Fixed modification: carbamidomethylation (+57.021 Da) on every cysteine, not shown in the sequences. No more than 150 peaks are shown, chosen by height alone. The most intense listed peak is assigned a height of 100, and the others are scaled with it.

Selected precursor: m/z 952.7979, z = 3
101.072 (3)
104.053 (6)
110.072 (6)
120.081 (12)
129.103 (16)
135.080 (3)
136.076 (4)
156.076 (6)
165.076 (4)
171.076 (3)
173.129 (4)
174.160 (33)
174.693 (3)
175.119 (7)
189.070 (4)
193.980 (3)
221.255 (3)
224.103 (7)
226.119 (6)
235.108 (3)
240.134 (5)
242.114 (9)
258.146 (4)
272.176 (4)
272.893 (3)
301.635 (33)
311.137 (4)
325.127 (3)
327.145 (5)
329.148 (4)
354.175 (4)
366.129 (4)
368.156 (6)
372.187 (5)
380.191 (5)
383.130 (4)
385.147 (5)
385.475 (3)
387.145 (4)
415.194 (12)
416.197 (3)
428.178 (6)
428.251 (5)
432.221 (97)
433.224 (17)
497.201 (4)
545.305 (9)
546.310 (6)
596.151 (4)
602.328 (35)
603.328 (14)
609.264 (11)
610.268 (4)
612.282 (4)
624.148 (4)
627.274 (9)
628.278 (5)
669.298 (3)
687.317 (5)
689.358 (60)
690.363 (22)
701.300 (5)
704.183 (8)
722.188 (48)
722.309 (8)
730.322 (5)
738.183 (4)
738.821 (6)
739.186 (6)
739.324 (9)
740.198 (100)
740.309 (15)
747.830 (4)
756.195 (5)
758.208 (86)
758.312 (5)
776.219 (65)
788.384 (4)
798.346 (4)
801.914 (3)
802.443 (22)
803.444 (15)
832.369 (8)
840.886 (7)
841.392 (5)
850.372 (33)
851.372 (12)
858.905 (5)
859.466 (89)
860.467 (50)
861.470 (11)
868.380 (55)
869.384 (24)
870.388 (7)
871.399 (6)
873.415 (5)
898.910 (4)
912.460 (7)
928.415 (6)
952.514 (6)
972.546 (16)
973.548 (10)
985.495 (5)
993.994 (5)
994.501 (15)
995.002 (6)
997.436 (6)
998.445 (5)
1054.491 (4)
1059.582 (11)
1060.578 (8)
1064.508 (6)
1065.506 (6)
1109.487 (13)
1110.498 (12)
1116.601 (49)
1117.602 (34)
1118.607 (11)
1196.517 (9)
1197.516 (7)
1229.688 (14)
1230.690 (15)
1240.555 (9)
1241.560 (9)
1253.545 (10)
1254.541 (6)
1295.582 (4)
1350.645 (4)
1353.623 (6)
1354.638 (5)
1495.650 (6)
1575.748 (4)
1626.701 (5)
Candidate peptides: {"GPSGESGPAGAP(ox)GASGPSGVLGSLGFSGLP(ox)GSR": "toss-up, 40%"}
Neutral mass: 2855.372 Da
Peak annotations: 120.08 imm F; 175.12 y1; 224.10 b3-18; 226.12 int GPA; 240.13 int LGS-18; 242.11 b3; 258.15 int LGS; 329.15 int P(ox)GAS; 415.19 y4-17; 416.20 y4-17 iso1; 428.18 b5; 432.22 y4; 433.22 y4 iso1; 497.20 b6-18; 545.31 y5; 546.31 y5 iso1; 602.33 y6; 603.33 y6 iso1; 689.36 y7; 690.36 y7 iso1; 722.31 b9-18; 850.37 b11-18; 851.37 b11-18 iso1; 868.38 b11; 869.38 b11 iso1; 870.39 b11 iso2; 871.40 b11 iso3; 1109.49 b14; 1110.50 b14 iso1; 1196.52 b15; 1197.52 b15 iso1; 1253.55 b16; 1254.54 b16 iso1

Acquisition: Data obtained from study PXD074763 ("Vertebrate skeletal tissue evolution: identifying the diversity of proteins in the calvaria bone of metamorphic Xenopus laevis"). This one is from Xenopus laevis. Experimental condition: material: calvaria bone (frontoparietal); time: stage NF60 (metamorphic tadpole). The peptides come from proteins digested with trypsin. For these measurements the instrument was Q Exactive HF-X and fragmentation was done by HCD.